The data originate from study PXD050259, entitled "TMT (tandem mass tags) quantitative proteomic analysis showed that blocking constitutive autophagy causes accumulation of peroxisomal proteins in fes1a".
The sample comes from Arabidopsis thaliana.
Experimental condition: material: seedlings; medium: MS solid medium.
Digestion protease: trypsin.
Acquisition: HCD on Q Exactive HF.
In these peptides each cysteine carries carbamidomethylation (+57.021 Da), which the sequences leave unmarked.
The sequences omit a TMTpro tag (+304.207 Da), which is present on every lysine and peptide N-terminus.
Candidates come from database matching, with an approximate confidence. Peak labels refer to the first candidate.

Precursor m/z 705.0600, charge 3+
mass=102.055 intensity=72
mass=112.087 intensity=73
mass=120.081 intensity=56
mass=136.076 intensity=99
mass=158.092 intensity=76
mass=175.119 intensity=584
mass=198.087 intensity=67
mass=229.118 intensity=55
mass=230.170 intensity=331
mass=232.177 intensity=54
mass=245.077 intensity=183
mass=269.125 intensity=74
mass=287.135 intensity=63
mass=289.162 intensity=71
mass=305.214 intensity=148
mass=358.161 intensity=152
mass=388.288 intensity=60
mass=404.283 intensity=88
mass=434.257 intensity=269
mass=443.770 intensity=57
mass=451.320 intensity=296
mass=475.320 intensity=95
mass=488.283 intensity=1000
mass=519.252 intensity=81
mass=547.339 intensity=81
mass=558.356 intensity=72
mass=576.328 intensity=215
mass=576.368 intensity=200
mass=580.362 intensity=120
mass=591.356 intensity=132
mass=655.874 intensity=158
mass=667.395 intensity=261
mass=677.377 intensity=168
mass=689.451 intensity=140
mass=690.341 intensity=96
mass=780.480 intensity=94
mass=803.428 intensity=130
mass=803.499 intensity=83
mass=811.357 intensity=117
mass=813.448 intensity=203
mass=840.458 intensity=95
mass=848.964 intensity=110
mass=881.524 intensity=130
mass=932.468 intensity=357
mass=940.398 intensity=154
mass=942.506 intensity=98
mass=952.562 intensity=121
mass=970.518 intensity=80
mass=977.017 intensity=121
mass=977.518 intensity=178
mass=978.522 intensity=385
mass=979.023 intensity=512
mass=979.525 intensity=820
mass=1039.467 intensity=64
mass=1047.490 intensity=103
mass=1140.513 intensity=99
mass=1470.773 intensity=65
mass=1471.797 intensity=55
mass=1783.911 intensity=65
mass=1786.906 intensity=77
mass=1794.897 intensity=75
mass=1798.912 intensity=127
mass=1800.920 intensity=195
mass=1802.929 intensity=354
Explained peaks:
Imm-E 102.055
Imm-R-17 112.087
y1-17 158.092
y1 175.119
y2-17 287.135
whole tag 305.214
int DEI 358.161
b1 434.257
y4 488.283
b2 547.339
b5(2+) 591.356
b6(2+) 655.874
int KDE 677.377
y6 690.341
y7 803.428
b9(2+) 813.448
y12(2+) 840.458
b10(2+) 848.964
y8 932.468
y9 1047.490
Possible peptides:
#1 EISKDEISDALER, probability 99%
Modified residues: only the fixed ones
Calculated monoisotopic mass: 2112.1560 Da
Precursor mass error: +1.0 ppm
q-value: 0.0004
Precursor neutral mass: 2112.158 Da
Residues the ladder does not order: S3-K4, S8-D9, L11-E12
Probably mixed in: GITINTATVEYETENR (3+, m/z 705.70): y2 289.162, b2 475.320, y4 519.252, b3 576.368, b4 689.451, b5 803.499, y6 811.357, y7 940.398, y8 1039.467, y9 1140.513